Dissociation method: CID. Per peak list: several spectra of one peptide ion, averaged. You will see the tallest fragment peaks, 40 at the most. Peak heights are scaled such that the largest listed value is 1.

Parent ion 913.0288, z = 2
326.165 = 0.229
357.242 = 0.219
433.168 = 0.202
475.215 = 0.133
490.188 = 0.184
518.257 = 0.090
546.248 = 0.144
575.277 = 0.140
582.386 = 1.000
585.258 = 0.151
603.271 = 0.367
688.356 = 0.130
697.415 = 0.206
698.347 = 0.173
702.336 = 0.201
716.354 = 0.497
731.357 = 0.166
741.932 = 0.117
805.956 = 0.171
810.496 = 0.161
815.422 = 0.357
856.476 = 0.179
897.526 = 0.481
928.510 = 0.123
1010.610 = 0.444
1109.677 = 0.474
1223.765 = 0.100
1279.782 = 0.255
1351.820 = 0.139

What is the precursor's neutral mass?
Mass (neutral) 1824.043 Da, computed as (m/z − 1.00728) × 2.

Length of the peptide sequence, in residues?
A total of 17 residues.

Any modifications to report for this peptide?
No modifications to list.

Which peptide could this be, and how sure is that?
ITEMAGIVLSLDPKPIK
Certainty: 99%

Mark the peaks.
326.165 -> b3-H2O, 357.242 -> y3, 433.168 -> TEMA internal, 475.215 -> b4, 518.257 -> a5, 546.248 -> b5, 575.277 -> a6, 582.386 -> y5, 585.258 -> b6-H2O, 603.271 -> b6, 688.356 -> a7, 697.415 -> y6, 698.347 -> b7-H2O, 716.354 -> b7, 805.956 -> y15^2, 810.496 -> y7, 815.422 -> b8, 856.476 -> y16^2, 897.526 -> y8, 928.510 -> b9, 1010.610 -> y9, 1109.677 -> y10, 1279.782 -> y12

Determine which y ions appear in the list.
y3, y5, y6, y7, y8, y9, y10, y12, y15 and y16.

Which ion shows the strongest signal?
Identity of m/z 582.386: y5 - the last 5 residues (PKPIK), charge 1+.